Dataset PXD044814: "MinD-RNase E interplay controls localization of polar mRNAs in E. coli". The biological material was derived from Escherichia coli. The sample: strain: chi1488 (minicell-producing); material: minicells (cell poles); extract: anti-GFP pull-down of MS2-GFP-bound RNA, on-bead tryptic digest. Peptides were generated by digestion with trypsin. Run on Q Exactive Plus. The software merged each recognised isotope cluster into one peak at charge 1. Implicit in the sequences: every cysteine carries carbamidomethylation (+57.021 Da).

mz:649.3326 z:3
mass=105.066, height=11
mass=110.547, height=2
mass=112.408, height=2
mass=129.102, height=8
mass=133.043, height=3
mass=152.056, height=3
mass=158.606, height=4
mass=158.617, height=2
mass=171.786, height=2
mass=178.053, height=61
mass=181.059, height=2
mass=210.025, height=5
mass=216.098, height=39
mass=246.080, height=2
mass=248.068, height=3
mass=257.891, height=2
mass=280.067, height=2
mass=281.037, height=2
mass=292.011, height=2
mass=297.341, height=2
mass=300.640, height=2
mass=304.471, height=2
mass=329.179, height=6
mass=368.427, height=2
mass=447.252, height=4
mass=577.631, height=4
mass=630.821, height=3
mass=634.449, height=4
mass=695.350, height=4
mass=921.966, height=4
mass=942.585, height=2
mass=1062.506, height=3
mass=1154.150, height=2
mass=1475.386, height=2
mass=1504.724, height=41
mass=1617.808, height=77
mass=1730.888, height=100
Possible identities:
1) SQILDEAKAEAEQERTK: 90%
Mods: none
Formula: C80H136N24O32
Precursor mass error: +0.4 ppm
Intensity explained: 67%
Bond coverage: 5 of 16
Neutral mass: 1944.976 Da
Stretches of unproven order: S1-Q2, A7-K17
Interpreted peaks:
| m/z | ion |
|---|---|
| 630.821 | y11^2+ |
| 695.350 | y12^2+ |
| 1504.724 | y13 |
| 1617.808 | y14 |
| 1730.888 | y15 |
| 577.631 | y15^3+ |
| 216.098 | b2 |
| 329.179 | b3 |
| 129.102 | y1-H2O |